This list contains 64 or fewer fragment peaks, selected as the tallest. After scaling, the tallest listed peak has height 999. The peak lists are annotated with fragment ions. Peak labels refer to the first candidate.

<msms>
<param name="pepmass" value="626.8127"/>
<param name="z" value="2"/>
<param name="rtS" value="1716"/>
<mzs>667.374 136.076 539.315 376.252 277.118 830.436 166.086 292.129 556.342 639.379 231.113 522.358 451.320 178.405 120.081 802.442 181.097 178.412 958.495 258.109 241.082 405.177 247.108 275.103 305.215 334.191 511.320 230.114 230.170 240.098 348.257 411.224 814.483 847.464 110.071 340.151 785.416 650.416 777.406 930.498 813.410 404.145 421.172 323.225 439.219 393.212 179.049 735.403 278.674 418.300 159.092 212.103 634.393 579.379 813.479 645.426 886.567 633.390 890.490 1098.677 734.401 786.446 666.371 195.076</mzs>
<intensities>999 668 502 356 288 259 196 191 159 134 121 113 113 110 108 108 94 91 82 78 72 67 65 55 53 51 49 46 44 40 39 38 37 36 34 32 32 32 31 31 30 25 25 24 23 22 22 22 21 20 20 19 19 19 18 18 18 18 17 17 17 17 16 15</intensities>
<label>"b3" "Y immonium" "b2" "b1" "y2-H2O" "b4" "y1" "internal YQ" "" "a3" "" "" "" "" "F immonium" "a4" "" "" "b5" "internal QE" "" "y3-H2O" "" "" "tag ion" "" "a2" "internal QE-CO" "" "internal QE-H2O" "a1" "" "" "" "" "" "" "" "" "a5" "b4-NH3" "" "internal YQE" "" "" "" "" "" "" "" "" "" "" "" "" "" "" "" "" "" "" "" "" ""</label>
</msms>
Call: [TMTpro]-AYQYQEF
Reliability: 0.98
Could also be: none in contention
Modifications: a TMTpro tag on the N-terminus; Molecular formula: C53[13C]7H82N10[15N]2O17; Calculated mass: 1251.6096 Da; Precursor error: +1.0 ppm; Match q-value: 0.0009; Organism: Homo sapiens; Neutral mass: 1251.611 Da; Termini: one end was not made by the enzyme

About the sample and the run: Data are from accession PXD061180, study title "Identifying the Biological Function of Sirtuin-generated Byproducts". Taxon: Homo sapiens. Recorded for this sample: strain: HCT116; material: cell lysate; extract: soluble fraction after 48-58 °C heat gradient; multiplexed treatments: water control, O-acetyl-ADP-ribose, ADP-ribose, nicotinamide, NAD, AMP (1 mM each). The proteins were cleaved with trypsin. MS2 spectra: HCD, acquired on Orbitrap Fusion Lumos.